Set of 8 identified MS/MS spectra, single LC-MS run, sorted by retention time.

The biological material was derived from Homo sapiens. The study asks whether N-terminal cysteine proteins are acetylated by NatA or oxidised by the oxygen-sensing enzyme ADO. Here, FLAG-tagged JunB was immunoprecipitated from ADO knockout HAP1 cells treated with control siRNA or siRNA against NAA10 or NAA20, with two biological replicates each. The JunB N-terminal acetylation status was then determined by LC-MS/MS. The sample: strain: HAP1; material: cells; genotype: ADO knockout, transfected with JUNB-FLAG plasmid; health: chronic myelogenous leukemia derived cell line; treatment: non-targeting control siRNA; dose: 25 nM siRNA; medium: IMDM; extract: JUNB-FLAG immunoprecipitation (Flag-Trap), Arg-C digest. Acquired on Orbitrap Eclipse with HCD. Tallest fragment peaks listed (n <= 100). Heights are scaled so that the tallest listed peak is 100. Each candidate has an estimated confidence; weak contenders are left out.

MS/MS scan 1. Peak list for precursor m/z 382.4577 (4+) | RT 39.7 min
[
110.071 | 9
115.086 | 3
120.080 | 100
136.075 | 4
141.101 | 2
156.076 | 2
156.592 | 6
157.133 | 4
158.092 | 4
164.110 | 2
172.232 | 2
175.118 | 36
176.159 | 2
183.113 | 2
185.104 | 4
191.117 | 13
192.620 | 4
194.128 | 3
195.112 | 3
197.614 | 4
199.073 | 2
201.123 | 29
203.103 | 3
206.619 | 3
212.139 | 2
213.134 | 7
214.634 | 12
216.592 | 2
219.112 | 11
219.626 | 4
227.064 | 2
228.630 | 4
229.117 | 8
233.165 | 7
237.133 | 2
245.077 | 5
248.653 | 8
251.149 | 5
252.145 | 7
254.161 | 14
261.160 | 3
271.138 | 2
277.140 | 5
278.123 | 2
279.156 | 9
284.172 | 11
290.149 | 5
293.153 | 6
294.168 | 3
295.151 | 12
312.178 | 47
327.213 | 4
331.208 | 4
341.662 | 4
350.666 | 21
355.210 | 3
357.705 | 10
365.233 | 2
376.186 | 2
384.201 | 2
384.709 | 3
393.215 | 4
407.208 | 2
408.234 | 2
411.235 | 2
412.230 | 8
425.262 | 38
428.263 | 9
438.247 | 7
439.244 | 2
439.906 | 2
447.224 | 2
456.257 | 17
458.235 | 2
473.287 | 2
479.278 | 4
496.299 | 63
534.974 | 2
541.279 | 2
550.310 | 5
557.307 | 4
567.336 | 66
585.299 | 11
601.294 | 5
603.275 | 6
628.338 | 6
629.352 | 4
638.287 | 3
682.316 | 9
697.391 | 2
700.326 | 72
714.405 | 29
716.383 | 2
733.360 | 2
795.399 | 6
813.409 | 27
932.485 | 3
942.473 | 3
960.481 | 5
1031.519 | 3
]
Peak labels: y1 +R (175.118); y2 +H (312.178); y2^2 (156.592); y3 +I (425.262); y3^2 (213.134); y4 +A (496.299); y4^2 (248.653); y5 +A (567.336); y5^2 (284.172); y6 +F (714.405); y6^2 (357.705); b2 +PR (254.161); b3 +T (355.210); b4 +T (456.257); b4^2 (228.630); b5 +E (585.299); b5^2 (293.153); b6 +D (700.326); b6^2 (350.666); b7 +L (813.409); b7^2 (407.208); b8 +F (960.481); b9 +A (1031.519); y1-NH3 (158.092); y2-H2O (294.168); y2-NH3 (295.151); y3-NH3 (408.234); y5-NH3 (550.310); b2-NH3 (237.133); b4-H2O (438.247); b4-H2O^2 (219.626); b6-H2O (682.316); b6-H2O^2 (341.662); b7-H2O (795.399); b8-H2O (942.473); a3 (327.213); a4 (428.263); a5 (557.307); a8 (932.485); FA-CO internal (191.117); DL-CO internal (201.123); TT internal (203.103); FA internal (219.112); ED-H2O internal (227.064); DL internal (229.117); LF-CO internal (233.165); ED internal (245.077); IH internal (251.149); LF internal (261.160); FAA internal (290.149); DLF internal (376.186); DLFA internal (447.224); immonium H (110.071); immonium F (120.080)
Call: PRTTEDLFAAIHR (0.99)
Mods: none
Source protein: NHS-like protein 1 (NHSL1, Q5SYE7)
Organism: Homo sapiens

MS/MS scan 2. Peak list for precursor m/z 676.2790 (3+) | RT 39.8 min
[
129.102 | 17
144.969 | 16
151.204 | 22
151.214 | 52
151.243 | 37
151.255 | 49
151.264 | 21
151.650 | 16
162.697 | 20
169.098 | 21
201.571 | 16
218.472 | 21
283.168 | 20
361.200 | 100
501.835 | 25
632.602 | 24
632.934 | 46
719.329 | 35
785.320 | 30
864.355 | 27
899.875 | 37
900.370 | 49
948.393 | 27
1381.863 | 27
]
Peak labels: y2 +WR (361.200); y5 +WGD (719.329); y12^2 (785.320); y14^2 +AS (864.355); y15^2 +A (899.875); y16^2 +P (948.393); y16^3 (632.602); y16^3 13C (632.934); y15^2 13C (900.370)
Call: MPAASTC(+57.02)C(+57.02)GDEKWGDWR (0.90)
Mods: carbamidomethylation on C7 and carbamidomethylation on C8
Source protein: Protein transport protein Sec16A (SEC16A, O15027)
Organism: Homo sapiens

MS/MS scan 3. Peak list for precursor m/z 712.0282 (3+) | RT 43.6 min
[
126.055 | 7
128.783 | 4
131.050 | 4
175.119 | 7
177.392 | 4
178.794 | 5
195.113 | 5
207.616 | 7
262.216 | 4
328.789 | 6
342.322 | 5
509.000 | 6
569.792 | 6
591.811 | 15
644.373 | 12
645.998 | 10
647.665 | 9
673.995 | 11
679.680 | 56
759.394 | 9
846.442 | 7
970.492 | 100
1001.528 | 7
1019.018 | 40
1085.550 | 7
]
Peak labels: y1 +R (175.119); y5 (644.373); y6 +D (759.394); y8 +EL (1001.528); y16^2 (970.492); y17^2 +P (1019.018); y17^3 (679.680); b2 +PP (195.113)
Call: PPPARTPC(+57.02)QQELDQVLER (0.90)
Mods: carbamidomethylation on C8
Source protein: Insulin-like growth factor-binding protein 2 (IGFBP2, P18065)
Organism: Homo sapiens

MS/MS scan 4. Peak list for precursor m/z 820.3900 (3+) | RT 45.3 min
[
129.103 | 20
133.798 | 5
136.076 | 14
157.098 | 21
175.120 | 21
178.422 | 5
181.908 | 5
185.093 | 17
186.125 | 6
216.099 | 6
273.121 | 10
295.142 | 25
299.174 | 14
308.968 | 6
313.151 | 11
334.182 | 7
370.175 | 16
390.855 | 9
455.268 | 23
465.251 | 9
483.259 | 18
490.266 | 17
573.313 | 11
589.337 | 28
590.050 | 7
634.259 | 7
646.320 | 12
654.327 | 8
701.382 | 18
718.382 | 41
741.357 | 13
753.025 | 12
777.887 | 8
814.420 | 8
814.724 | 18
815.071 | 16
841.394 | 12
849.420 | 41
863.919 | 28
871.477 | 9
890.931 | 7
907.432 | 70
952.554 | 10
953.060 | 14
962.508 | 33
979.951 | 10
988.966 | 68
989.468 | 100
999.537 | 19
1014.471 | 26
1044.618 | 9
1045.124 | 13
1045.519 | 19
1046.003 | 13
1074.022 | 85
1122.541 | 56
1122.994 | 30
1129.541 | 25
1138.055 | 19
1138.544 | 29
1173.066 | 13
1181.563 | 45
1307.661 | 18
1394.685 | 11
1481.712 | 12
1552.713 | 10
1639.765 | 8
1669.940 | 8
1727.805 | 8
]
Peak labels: y1 +R (175.120); y4 +TVD (490.266); y5 +V (589.337); y6 +E (718.382); y7 +M (849.420); y8 +L (962.508); y9 +C(+57.02) (1122.541); y11 +GK (1307.661); y11^2 (654.327); y12 +S (1394.685); y13 +S (1481.712); y13^2 (741.357); y15 +SA (1639.765); y16^2 +S (863.919); y18^2 +YS (988.966); y19^2 +L (1045.519); y20^2 +G (1074.022); y21^2 +Q (1138.055); y22^2 +S (1181.563); b2 +PS (185.093); b3 +Q (313.151); b4 +G (370.175); b5 +L (483.259); b6 +Y (646.320); b9 +SSS (907.432); y2-NH3 (273.121); y18-H2O^2 (979.951); y21-NH3^2 (1129.541); y22-NH3^2 (1173.066); b3-H2O (295.142); b5-H2O (465.251); a2 (157.098); a5 (455.268); parent-NH3^3 (814.724); GK internal (186.125); SQ internal (216.099); QGL internal (299.174); immonium Y (136.076); y18^2 13C (989.468)
Call: PSQGLYSSSASSGKC(+57.02)LMEVTVDR (0.99)
Mods: carbamidomethylation on C15
Source protein: E3 ubiquitin-protein ligase UBR5 (UBR5, O95071)
Organism: Homo sapiens

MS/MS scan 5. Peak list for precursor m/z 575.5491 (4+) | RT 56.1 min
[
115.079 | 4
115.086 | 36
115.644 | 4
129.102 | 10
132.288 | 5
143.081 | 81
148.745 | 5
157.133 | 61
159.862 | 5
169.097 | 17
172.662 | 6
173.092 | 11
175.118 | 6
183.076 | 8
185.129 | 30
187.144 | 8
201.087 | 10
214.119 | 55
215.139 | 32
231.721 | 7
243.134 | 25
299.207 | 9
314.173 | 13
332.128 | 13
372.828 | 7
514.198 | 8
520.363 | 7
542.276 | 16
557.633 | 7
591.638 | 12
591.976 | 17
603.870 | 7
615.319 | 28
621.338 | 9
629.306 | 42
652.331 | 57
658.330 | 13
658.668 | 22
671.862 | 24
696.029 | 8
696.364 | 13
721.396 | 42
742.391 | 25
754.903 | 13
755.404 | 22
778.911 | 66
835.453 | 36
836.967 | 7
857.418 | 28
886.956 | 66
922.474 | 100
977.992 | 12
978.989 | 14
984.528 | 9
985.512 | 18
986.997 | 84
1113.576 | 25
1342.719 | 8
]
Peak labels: y1 +R (175.118); y4 +GFY (542.276); y5 +S (629.306); y6 +L (742.391); y7 +D (857.418); y8 +K (985.512); y9 +Q (1113.576); y10^2 +K (621.338); y11 +T (1342.719); y11^2 (671.862); y12^2 +V (721.396); y13^2 +D (778.911); y14^2 +L (835.453); y15^2 +C (886.956); y15^3 (591.638); y16^2 +A (922.474); y16^3 (615.319); y17^2 +E (986.997); y17^3 (658.330); y18^3 +L (696.029); b2 +AA (143.081); b3 +A (214.119); b16^3 (557.633); y17-H2O^2 (977.992); a2 (115.086); AL-CO internal (157.133); EA-CO internal (173.092); EA-H2O internal (183.076); AL internal (185.129); EA internal (201.087); LE-CO internal (215.139); LE internal (243.134); ALE internal (314.173); CLD internal (332.128); y15^3 13C (591.976); y17^3 13C (658.668); y18^3 13C (696.364)
Call: AAALEACLDVTKQKDLSGFYR (0.99)
Mods: none
Source protein: Nuclear speckle splicing regulatory protein 1 (NSRP1, Q9H0G5)
Organism: Homo sapiens

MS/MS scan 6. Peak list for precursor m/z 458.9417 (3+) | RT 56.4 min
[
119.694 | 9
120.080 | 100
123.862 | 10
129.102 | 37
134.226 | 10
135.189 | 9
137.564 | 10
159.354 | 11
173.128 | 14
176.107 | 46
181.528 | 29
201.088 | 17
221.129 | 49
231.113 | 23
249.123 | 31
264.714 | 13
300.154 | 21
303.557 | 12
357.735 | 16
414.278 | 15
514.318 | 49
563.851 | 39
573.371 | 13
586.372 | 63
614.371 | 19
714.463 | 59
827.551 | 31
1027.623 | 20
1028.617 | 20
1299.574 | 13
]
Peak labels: y5 (586.372); y6 +K (714.463); y6^2 (357.735); y7 +L (827.551); y7^2 (414.278); y9 +AE (1027.623); y9^2 (514.318); y10^2 +V (563.851); y11^2 +T (614.371); b2 +FT (249.123); b2-H2O (231.113); a2 (221.129); AE internal (201.088); VAE internal (300.154); immonium F (120.080)
Call: FTVAELKQLVAR (0.99)
Mods: none
Source protein: Splicing factor 3B subunit 2 (SF3B2, Q13435)
Organism: Homo sapiens

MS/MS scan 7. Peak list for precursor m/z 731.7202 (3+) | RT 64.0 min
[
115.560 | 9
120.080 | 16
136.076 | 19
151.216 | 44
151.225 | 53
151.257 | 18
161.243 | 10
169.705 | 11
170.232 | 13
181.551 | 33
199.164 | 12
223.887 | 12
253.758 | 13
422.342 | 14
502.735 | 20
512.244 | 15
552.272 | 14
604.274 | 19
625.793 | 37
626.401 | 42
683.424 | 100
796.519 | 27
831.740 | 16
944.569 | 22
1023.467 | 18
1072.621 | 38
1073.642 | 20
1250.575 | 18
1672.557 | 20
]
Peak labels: y6 (626.401); y7 +G (683.424); y8 +L (796.519); y10 +EF (1072.621); b5 (604.274); b11 (1250.575); b11^2 (625.793); b9-H2O^2 (502.735); b10-H2O^2 (552.272); immonium F (120.080); immonium Y (136.076)
Call: QRGDFPGTYVEFLGPVALAR (0.90)
Mods: none
Source protein: Phosphatidylinositol 3-kinase regulatory subunit beta (PIK3R2, O00459)
Organism: Homo sapiens

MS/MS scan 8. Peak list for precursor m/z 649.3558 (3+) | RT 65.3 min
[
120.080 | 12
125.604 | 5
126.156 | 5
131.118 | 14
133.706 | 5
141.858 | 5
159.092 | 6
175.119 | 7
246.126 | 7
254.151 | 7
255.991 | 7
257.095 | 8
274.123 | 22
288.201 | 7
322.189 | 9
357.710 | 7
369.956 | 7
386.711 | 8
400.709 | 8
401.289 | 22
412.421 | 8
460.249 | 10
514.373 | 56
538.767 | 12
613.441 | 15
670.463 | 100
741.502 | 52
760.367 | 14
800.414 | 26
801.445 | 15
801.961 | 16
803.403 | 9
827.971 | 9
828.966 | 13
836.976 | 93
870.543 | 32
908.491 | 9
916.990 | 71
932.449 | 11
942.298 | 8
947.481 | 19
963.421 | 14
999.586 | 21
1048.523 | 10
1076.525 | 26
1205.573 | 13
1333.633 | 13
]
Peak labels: y1 +R (175.119); y2 +L (288.201); y3 +L (401.289); y4 +L (514.373); y5 +V (613.441); y6 +G (670.463); y7 +A (741.502); y8 +E (870.543); y9 +E (999.586); y15^2 (836.976); y16^2 +C(+57.02) (916.990); b2 +IC(+57.02) (274.123); b7 (800.414); b7^2 (400.709); b8 +F (947.481); b9 +E (1076.525); b9^2 (538.767); b10 +E (1205.573); b12 +AG (1333.633); y15-H2O^2 (827.971); a2 (246.126); a9 (1048.523); immonium F (120.080)
Call: IC(+57.02)AVREAFEEAGVLLLR (0.99)
Mods: carbamidomethylation on C2
Source protein: Acyl-coenzyme A diphosphatase NUDT19 (NUDT19, A8MXV4)
Organism: Homo sapiens